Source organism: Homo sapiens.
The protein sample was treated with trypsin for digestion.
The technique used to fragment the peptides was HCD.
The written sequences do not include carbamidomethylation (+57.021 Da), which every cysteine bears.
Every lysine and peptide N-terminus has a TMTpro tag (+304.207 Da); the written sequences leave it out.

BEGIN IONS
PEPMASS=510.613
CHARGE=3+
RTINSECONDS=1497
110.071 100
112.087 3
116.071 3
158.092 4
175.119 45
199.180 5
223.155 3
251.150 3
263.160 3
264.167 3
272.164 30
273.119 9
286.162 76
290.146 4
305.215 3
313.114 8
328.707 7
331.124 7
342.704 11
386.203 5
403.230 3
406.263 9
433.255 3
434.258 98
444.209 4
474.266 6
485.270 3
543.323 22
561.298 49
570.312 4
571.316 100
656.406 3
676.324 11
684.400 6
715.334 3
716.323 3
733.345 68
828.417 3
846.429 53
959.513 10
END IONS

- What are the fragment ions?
  175.119  y(1) +R
290.146  y(2) +D
403.230  y(3) +I
474.266  y(4) +A
561.298  y(5) +S
676.324  y(6) +D
733.345  y(7) +G
846.429  y(8) +L
959.513  y(9) +L
434.258  b(1) +E
571.316  b(2) +H
286.162  b(2)++
684.400  b(3) +L
342.704  b(3)++
485.270  b(6)++ +LGD
158.092  y(1)-NH3
273.119  y(2)-NH3
386.203  y(3)-NH3
715.334  y(7)-H2O
716.323  y(7)-NH3
828.417  y(8)-H2O
406.263  a(1)
543.323  a(2)
656.406  a(3)
223.155  HL-CO internal
251.150  HL internal
331.124  GDSA internal
110.071  imm(H)
112.087  imm(R-NH3)
305.215  cleaved tag

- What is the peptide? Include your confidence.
  EHLLGDSAIDR
Posterior probability: 0.99

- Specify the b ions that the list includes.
  b1, b2, b3 and b6.

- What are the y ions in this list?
  y1, y2, y3, y4, y5, y6, y7, y8 and y9.